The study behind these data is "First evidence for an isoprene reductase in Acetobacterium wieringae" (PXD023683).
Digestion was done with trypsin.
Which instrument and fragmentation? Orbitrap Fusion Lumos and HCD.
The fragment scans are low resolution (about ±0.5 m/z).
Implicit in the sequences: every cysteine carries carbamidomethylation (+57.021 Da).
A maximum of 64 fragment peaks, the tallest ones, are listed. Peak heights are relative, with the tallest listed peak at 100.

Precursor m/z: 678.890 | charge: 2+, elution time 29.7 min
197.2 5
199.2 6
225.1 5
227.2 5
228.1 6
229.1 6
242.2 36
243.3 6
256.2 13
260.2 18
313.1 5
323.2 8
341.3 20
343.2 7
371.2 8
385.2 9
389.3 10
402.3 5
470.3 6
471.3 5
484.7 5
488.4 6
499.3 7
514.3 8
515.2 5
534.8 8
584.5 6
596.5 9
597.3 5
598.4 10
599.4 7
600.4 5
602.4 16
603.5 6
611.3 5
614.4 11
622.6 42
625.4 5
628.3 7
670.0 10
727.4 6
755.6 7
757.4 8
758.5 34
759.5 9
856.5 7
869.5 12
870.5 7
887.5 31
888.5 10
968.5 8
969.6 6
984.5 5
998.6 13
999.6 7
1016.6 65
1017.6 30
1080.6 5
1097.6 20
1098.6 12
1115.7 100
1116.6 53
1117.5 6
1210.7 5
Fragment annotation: 260.2 -> y2, 389.3 -> y3, 488.4 -> y4, 602.4 -> y5, 758.5 -> y7, 887.5 -> y8, 1016.6 -> y9, 1115.7 -> y10, 622.6 -> y11++, 242.2 -> b2, 341.3 -> b3, 599.4 -> b5, 755.6 -> b7, 869.5 -> b8, 968.5 -> b9, 1097.6 -> b10, 1210.7 -> b11, 371.2 -> y3-H2O, 584.5 -> y5-H2O, 998.6 -> y9-H2O, 323.2 -> b3-H2O, 1080.6 -> b10-NH3, 670.0 -> precursor-H2O++, 603.5 -> y5 M+1, 759.5 -> y7 M+1, 888.5 -> y8 M+1, 969.6 -> b9 M+1, 1017.6 -> y9 M+1, 1116.6 -> y10 M+1
Best hit: LKVEEGVNVEIK, very strong, 99%
Mods: none
Share of listed intensity explained: 72%
Backbone bonds with an ion: 10 of 11
Observed mass: 1355.765 Da
Order not fixed by the main ion series: G6-V7